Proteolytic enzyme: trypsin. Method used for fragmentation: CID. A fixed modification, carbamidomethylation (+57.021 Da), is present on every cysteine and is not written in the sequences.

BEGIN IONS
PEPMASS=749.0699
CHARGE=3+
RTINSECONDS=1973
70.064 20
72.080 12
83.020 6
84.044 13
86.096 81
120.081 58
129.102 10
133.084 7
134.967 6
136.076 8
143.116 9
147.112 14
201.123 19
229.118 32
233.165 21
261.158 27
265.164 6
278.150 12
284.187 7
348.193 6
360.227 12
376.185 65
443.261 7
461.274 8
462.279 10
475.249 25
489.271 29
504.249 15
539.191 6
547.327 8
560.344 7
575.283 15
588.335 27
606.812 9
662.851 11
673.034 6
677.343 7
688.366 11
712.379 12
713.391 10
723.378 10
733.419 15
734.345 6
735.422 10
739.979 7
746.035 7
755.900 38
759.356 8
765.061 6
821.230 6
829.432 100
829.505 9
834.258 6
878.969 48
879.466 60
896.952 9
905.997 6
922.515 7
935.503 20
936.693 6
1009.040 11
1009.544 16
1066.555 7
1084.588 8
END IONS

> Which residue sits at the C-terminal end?
Lysine [K].

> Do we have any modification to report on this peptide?
No modifications to list.

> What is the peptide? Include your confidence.
LDFLVFSVIADSHILAPEMK [0.99]

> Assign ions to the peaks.
- y1+, 147.112
- y2+, 278.150
- y4+, 504.249
- y5+, 575.283
- y6+, 688.366
- y12++, 662.851
- y13++, 712.379
- y14++, 755.900
- y15++, 829.432
- y16++, 878.969
- y17++, 935.503
- y18++, 1009.040
- y18+++, 673.034
- y19++, 1066.555
- b2+, 229.118
- b3+, 376.185
- b4+, 489.271
- b5+, 588.335
- y1-H2O+, 129.102
- a2+, 201.123
- a3+, 348.193
- a4+, 461.274
- a5+, 560.344
- int FL-CO, 233.165
- int FL, 261.158
- int FLV, 360.227
- immonium P, 70.064
- immonium V, 72.080
- immonium E-H2O, 84.044
- immonium L/I, 86.096
- immonium F, 120.081
- y16++ iso1, 879.466
- y18++ iso1, 1009.544